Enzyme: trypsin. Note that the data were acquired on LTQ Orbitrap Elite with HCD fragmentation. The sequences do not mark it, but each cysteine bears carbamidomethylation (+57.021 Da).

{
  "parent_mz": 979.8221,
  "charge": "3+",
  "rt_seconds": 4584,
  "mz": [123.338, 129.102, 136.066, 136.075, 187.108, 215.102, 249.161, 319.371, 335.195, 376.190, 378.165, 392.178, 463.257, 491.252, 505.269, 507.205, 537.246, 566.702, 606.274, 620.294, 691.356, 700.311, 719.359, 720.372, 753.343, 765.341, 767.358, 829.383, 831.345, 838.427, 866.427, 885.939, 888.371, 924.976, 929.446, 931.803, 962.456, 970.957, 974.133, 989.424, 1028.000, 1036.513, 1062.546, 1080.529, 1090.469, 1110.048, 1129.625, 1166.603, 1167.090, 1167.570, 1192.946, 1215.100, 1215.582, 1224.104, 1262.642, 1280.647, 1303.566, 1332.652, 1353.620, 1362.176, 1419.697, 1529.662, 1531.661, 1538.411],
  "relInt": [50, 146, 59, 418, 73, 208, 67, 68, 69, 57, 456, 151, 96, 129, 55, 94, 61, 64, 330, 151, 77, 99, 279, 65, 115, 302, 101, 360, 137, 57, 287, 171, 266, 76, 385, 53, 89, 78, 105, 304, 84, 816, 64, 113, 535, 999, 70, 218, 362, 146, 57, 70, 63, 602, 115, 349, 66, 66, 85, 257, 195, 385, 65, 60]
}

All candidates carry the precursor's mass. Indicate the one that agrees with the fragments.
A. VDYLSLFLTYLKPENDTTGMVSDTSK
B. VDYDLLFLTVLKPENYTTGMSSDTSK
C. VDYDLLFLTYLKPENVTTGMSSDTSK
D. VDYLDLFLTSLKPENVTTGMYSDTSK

D.

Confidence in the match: 99%
Fragment assignments: y(1)-H2O = 129.102; imm(Y) = 136.075; a(2) = 187.108; b(2) = 215.102; y(3) = 335.195; b(3) = 378.165; int DYL = 392.178; a(4) = 463.257; b(4) = 491.252; int YLDL = 505.269; int DYLD = 507.205; y(5) = 537.246; b(5) = 606.274; y(6) = 700.311; b(6) = 719.359; y(14)++ = 765.341; y(15)++ = 829.383; y(7) = 831.345; a(7) = 838.427; b(7) = 866.427; y(16)++ = 885.939; y(8) = 888.371; y(17)++ = 929.446; y(18)-H2O++ = 970.957; parent-NH3+++ = 974.133; y(9) = 989.424; y(19)-NH3++ = 1028.000; y(19)++ = 1036.513; b(9)-H2O = 1062.546; y(10) = 1090.469; y(20)++ = 1110.048; y(21)++ = 1166.603; y(22)-H2O++ = 1215.100; y(22)-NH3++ = 1215.582; y(22)++ = 1224.104; y(23)++ = 1280.647; y(12) = 1303.566; y(24)++ = 1362.176; y(25)++ = 1419.697; y(14) = 1529.662